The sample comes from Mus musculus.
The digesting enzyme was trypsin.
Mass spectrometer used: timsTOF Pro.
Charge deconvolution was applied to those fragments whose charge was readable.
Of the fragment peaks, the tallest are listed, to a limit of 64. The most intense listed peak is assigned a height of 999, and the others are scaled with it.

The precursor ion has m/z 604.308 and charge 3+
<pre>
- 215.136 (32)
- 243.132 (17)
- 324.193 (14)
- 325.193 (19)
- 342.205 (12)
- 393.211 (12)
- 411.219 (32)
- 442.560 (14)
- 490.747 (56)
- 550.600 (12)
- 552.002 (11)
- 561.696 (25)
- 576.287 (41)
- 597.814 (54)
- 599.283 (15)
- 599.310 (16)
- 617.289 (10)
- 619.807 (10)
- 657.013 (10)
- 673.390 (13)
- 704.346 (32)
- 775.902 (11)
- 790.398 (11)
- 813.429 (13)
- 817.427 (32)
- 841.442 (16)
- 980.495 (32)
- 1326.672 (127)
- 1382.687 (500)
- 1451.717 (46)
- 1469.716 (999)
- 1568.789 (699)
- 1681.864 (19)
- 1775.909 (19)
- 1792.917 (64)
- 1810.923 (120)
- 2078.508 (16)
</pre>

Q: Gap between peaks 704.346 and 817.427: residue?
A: The distance between the peaks is 113.081, which fits the residue mass of leucine or isoleucine (L/I), 113.084.

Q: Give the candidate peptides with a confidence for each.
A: EIVSGMK(+86.04)YIQHTYR
P(correct): 0.90

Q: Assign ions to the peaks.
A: [(215.136, "a2"), (243.132, "b2"), (324.193, "b3-H2O"), (342.205, "b3"), (411.219, "b4-H2O"), (490.747, "y7++"), (576.287, "y4"), (597.814, "y8++"), (599.283, "b6-H2O"), (617.289, "b6"), (704.346, "y5"), (775.902, "y12-H2O++"), (813.429, "b7-H2O"), (817.427, "y6"), (841.442, "y13++"), (980.495, "y7"), (1382.687, "y10"), (1451.717, "y11-H2O"), (1469.716, "y11"), (1568.789, "y12"), (1681.864, "y13")]

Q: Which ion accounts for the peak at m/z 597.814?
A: The peak at m/z 597.814 is assigned to y8++, which represents the last 8 residues (KYIQHTYR), charge 2+.

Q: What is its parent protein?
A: Rho GDP-dissociation inhibitor 1 (Arhgdia, Q99PT1), residues 121 to 134.

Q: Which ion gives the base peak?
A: That's y11 at m/z 1469.716, in other words the last 11 residues (SGMKYIQHTYR), charge 1+.

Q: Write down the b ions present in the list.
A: b2, b3 and b6.